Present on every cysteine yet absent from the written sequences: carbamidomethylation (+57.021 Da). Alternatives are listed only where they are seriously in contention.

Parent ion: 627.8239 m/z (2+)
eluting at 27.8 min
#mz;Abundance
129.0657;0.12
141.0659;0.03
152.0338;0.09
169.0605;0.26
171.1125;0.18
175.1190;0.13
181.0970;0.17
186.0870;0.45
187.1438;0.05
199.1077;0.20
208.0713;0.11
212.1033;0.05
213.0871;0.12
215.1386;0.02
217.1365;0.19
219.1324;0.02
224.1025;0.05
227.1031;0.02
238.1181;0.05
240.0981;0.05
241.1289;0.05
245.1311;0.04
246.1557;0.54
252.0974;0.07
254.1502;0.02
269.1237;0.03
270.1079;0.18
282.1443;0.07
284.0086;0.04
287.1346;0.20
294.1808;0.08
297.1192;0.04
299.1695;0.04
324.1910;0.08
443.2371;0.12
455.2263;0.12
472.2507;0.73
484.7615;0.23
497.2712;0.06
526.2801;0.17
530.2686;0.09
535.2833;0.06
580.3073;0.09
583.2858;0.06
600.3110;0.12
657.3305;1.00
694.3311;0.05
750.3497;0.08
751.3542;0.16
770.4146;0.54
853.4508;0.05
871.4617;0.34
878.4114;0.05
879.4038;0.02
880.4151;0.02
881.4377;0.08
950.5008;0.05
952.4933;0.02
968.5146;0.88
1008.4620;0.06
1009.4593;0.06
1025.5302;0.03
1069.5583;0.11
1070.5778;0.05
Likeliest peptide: GQTPTLGQPEAR (0.99)
Modified residues: none
Monoisotopic mass: 1253.6364 Da
Precursor mass error: -2.5 ppm
Intensity explained: 76%
Bonds covered: 9 of 11
Neutral mass: 1253.633 Da
Residues the ladder does not order: G1-Q2, P9-E10
Annotated peaks:
b2-NH3+ 169.0605
LG internal 171.1125
y1+ 175.1190
TP-H2O internal 181.0970
b2+ 186.0870
TL-CO internal 187.1438
TP internal 199.1077
TL internal 215.1386
PE internal 227.1031
y2+ 246.1557
b3-H2O+ 269.1237
b3-NH3+ 270.1079
b3+ 287.1346
LGQ internal 299.1695
y4-NH3+ 455.2263
y4+ 472.2507
y9++ 484.7615
PTLGQ internal 497.2712
y10-H2O++ 526.2801
y10++ 535.2833
b6-H2O+ 580.3073
y5-NH3+ 583.2858
y5+ 600.3110
y6+ 657.3305
y7+ 770.4146
y8-H2O+ 853.4508
y8+ 871.4617
y9-H2O+ 950.5008
y9+ 968.5146
y10+ 1069.5583
Further peaks fit a co-eluting peptide: MLEQGYSPNGR, charge 2, m/z 626.29; its peaks: b2+ 245.1311, y4+ 443.2371, y5+ 530.2686, y7+ 750.3497, y8+ 878.4114

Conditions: The specimen is from Homo sapiens. Peptide fragmentation: HCD.